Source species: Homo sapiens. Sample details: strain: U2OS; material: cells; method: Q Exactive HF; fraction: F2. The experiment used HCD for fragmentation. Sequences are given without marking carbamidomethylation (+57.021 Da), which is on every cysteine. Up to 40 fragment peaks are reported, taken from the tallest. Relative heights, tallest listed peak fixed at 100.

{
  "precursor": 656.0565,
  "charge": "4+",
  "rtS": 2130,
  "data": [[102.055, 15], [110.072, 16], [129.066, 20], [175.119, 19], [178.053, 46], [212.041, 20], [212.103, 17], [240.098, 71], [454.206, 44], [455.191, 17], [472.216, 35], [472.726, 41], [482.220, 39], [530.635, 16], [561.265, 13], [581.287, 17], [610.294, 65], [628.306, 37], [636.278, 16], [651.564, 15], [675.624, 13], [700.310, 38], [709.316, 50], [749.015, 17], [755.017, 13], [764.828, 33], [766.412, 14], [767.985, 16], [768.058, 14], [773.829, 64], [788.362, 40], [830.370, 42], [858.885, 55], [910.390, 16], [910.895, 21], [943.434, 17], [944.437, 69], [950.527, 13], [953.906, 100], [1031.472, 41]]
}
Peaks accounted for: 102.055 [imm E], 110.072 [imm H], 175.119 [y1], 472.726 [y7²⁺], 482.220 [y3], 581.287 [y4], 636.278 [y10-NH3²⁺], 700.310 [y11-H2O²⁺], 709.316 [y11²⁺], 764.828 [y12-H2O²⁺], 773.829 [y12²⁺], 830.370 [y13²⁺], 858.885 [y14²⁺], 944.437 [y7], 1031.472 [y8]
Top hit: MERIKSCGLEEQESPHEVCFR (0.90)
Modifications: only the fixed ones
Formula: C108H173N33O37S3
From protein: Zinc finger protein 30 homolog (ZFP30, Q9Y2G7)
Location: 106-126
Precursor neutral mass: 2620.197 Da